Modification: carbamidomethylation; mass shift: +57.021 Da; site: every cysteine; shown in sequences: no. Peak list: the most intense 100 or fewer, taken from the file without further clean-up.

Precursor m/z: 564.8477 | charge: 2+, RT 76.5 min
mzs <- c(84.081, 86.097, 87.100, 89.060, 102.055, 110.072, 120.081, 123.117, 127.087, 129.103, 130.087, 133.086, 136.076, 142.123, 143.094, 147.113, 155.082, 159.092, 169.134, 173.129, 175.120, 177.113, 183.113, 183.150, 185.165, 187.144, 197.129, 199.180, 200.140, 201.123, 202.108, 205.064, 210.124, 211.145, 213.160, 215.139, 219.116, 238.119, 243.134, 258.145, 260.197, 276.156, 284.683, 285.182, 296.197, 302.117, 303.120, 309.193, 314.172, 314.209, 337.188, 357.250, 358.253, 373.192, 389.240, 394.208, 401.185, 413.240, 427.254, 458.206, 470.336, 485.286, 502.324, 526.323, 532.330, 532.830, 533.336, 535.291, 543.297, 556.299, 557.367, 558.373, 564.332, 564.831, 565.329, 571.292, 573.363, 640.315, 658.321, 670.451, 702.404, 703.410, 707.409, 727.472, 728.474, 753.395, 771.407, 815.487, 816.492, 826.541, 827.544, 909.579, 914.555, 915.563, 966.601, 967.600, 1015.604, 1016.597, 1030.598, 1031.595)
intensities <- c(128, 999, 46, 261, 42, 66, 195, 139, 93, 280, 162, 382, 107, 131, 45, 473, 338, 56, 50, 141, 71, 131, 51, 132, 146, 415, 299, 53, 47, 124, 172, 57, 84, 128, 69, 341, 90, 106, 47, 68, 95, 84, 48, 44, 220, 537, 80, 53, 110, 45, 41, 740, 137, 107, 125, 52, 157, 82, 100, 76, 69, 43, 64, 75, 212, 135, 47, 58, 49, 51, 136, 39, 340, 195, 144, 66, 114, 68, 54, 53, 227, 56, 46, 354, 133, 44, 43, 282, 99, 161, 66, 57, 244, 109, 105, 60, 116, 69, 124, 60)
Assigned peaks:
imm(L/I) 86.097
y1 147.113
a2 187.144
b2 215.139
b2-H2O 197.129
y7 815.487
y1-H2O 129.103
y8 914.555
y6 702.404
b3-H2O 296.197
y1-NH3 130.087
imm(K-NH3) 84.081
y3 389.240
y9 1015.604
y5 573.363
int. IEA 314.172
y8+i 915.563
int. IEAL 427.254
y7+i 816.492
y2 276.156
int. VIEA 413.240
y2-H2O 258.145
y4 502.324
y6+i 703.410
imm(L/I)+i 87.100
b3 314.209
imm(E) 102.055
Sequences that fit:
* ITVIEALIEK (high, 99%)
Modified residues: none; Formula: C52H93N11O16; Calculated mass: 1127.6802 Da; Error: +0.6 ppm; Matched intensity: 38%; Precursor neutral mass: 1127.681 Da; Residues the ladder does not order: none

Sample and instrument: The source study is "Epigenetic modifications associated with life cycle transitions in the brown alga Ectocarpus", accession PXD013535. Origin (species): Ectocarpus siliculosus. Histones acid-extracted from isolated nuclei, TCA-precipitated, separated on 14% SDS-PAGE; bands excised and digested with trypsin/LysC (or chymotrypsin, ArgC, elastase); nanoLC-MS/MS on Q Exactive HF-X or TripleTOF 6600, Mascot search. Sample details: strain: Ec32; material: histones from isolated nuclei; extract: acid-extracted histones, SDS-PAGE gel band, protease digest. Proteins were cut into peptides with trypsin. Instrument: Q Exactive HF-X (fragmentation by HCD).